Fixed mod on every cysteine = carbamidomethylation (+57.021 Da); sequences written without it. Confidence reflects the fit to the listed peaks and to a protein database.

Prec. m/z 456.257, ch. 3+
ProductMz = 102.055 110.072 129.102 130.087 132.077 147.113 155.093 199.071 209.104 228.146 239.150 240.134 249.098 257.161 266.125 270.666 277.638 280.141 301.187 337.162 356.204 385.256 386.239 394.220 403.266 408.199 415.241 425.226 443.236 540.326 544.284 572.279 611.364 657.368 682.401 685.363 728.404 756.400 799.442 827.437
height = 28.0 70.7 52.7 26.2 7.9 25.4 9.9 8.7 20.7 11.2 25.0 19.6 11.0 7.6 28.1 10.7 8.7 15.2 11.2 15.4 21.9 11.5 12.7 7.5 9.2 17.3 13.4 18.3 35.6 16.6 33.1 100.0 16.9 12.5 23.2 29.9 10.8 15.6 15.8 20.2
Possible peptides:
1. RAQSELAAHQKK (prob. 99%)
PTMs: none
Calculated monoisotopic mass: 1365.7477 Da
Matched intensity: 89%
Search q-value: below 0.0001
Species: Mus musculus
Residues the ladder does not order: R1-A2, Q10-K11
Peak annotations: Imm-E at 102.06, Imm-H at 110.07, y1-H2O at 129.10, y1-NH3 at 130.09, y1 at 147.11, int. AH at 209.10, b2 at 228.15, int. QK at 257.16, int. HQ at 266.13, y4 2+ at 270.67, b5-H2O 2+ at 277.64, int. AAH at 280.14, int. AHQ at 337.16, b3 at 356.20, y3-H2O at 385.26, y3-NH3 at 386.24, int. HQK at 394.22, y3 at 403.27, int. AAHQ at 408.20, a4 at 415.24, b4-H2O at 425.23, b4 at 443.24, y4 at 540.33, a5 at 544.28, b5 at 572.28, y5 at 611.36, a6 at 657.37, y6 at 682.40, b6 at 685.36, a7 at 728.40, b7 at 756.40, a8 at 799.44, b8 at 827.44

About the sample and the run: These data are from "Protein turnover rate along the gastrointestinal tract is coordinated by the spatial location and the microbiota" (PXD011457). The biological material was derived from Mus musculus. The sample: fraction: SAX fraction pH 11. Enzymatic digestion was performed using trypsin. Peptides were fragmented with HCD.